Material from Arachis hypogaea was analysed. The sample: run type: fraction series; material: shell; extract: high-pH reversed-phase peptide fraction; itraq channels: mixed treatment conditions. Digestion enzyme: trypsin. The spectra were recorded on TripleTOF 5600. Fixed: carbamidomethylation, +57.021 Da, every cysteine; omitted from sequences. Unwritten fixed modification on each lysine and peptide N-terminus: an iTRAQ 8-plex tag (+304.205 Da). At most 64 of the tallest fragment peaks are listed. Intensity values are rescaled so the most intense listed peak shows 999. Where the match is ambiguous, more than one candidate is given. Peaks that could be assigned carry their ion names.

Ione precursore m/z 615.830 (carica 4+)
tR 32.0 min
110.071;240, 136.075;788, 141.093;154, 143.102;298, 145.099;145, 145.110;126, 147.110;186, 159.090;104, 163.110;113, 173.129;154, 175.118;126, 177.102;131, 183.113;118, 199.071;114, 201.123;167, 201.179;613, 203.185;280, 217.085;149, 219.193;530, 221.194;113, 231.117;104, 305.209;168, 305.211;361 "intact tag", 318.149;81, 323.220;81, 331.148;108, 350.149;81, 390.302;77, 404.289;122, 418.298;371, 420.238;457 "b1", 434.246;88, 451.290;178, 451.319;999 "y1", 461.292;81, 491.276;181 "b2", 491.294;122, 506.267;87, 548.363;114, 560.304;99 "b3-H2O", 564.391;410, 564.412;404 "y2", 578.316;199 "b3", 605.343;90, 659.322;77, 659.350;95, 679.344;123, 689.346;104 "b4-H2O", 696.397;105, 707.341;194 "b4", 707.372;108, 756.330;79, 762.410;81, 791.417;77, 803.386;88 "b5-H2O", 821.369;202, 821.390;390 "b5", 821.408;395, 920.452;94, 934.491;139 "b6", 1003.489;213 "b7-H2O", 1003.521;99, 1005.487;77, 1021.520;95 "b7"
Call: DASENLSLAGDGFDTVIK
ID confidence: 0.99
Alternatives: none found
Elemental formula: C93[13C]14H174N26[15N]2O37; Calculated monoisotopic mass: 2459.3005 Da; Matched intensity: 31%; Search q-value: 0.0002; Residues whose order the peaks leave open: L8-V16